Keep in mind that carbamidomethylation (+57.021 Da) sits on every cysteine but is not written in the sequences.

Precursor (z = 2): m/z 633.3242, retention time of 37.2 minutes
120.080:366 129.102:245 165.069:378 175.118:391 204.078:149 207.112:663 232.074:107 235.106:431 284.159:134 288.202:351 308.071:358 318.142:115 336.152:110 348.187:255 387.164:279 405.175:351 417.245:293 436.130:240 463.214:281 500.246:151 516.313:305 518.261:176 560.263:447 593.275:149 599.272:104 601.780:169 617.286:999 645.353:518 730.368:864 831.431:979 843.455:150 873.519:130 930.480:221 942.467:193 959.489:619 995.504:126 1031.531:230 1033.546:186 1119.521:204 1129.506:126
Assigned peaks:
348.187  y4
463.214  y5 +N[Deamidated]
560.263  y6 +P
617.286  y7 +G
730.368  y8 +I
843.455  y9 +I
930.480  y10 +S
1031.531  y11 +T
235.106  b2 +SF
336.152  b3 +T
1119.521  b12
129.102  y1-H2O
599.272  y7-H2O
318.142  b3-H2O
405.175  b4-H2O
518.261  b5-H2O
207.112  a2
120.080  imm. F
Peptide call: SFTSIIGPN[Deamidated]GSGK [high]
Modifications: deamidation on N9
Formula: C55H88N14O20
Monoisotopic mass: 1264.6299 Da
Precursor mass error: +3.1 ppm
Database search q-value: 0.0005
Taxon: Caenorhabditis elegans
Precursor neutral mass: 1264.634 Da
Order taken from the database: S1-F2, G10-G12

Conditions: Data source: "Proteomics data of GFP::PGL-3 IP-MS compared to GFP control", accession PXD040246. This sample is of Caenorhabditis elegans origin. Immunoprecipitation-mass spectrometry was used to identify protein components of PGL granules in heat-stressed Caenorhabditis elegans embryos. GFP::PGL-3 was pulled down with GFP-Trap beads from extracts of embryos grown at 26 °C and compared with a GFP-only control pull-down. Proteolytic enzyme: trypsin. How were the spectra acquired? On Orbitrap Exploris 480, using HCD.